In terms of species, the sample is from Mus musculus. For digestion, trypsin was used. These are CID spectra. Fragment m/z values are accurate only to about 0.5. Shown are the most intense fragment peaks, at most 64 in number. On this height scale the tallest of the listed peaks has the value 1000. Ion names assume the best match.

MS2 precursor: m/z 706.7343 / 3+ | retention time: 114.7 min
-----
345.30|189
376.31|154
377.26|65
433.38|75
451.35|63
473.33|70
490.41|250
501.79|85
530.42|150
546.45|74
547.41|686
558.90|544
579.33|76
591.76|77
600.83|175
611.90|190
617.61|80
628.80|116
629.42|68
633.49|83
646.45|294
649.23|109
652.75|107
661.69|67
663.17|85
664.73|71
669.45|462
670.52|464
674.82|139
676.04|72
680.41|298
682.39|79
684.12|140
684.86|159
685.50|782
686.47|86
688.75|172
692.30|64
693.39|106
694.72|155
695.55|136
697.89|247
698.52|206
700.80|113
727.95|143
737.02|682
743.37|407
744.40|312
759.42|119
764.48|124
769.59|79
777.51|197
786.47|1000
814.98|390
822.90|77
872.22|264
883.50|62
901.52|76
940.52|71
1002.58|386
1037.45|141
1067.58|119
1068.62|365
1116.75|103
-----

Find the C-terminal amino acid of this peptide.
Residue: lysine (K).

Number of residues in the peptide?
15 amino acid residues.

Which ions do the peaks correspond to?
  376.31 y1
  490.41 y2
  547.41 y3
  646.45 y4
  759.42 y5
  1116.75 y8
  558.90 y8^2
  1002.58 b7
  501.79 b7^2
  680.41 b10^2
  737.02 b11^2
  786.47 b12^2
  814.98 b13^2
  872.22 b14^2
  473.33 y2-NH3
  629.42 y4-NH3
  727.95 b11-H2O^2
  777.51 b12-H2O^2
  700.80 parent-H2O^3

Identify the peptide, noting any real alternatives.
1. VK(tmt)DTDDVPM(ox)ILVGNK(tmt) (98%)

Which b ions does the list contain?
b7, b10, b11, b12, b13 and b14.